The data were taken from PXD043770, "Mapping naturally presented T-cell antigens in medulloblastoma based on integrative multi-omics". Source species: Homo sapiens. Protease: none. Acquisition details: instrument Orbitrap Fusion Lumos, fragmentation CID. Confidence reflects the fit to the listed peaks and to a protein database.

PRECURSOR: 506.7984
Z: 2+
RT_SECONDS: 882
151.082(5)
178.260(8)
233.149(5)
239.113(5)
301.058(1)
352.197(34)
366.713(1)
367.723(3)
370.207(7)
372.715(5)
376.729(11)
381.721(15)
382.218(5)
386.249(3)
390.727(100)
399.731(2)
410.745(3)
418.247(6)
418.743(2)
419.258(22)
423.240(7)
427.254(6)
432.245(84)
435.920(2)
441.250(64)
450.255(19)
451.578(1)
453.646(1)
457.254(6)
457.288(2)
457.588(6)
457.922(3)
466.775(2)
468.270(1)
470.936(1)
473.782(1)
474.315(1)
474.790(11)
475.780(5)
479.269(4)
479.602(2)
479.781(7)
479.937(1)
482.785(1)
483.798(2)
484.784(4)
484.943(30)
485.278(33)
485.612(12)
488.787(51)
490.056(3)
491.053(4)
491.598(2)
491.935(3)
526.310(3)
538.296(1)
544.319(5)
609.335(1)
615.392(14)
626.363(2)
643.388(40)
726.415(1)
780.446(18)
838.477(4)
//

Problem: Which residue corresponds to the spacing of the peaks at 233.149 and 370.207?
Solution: Gap of 137.058 observed, consistent with residue mass 137.059 for histidine (H).

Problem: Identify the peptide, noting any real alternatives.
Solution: RTKASVHTL
Probability: 0.99
Other contenders: none found

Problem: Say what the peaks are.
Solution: 233.149 -> y2, 370.207 -> y3, 386.249 -> b3, 457.288 -> b4, 544.319 -> b5, 643.388 -> b6, 780.446 -> b7, 390.727 -> b7++, 441.250 -> b8++, 352.197 -> y3-H2O, 538.296 -> y5-H2O, 609.335 -> y6-H2O, 838.477 -> y8-H2O, 526.310 -> b5-H2O, 626.363 -> b6-NH3, 381.721 -> b7-H2O++, 432.245 -> b8-H2O++, 615.392 -> a6, 239.113 -> HT internal

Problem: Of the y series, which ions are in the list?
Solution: y2 and y3.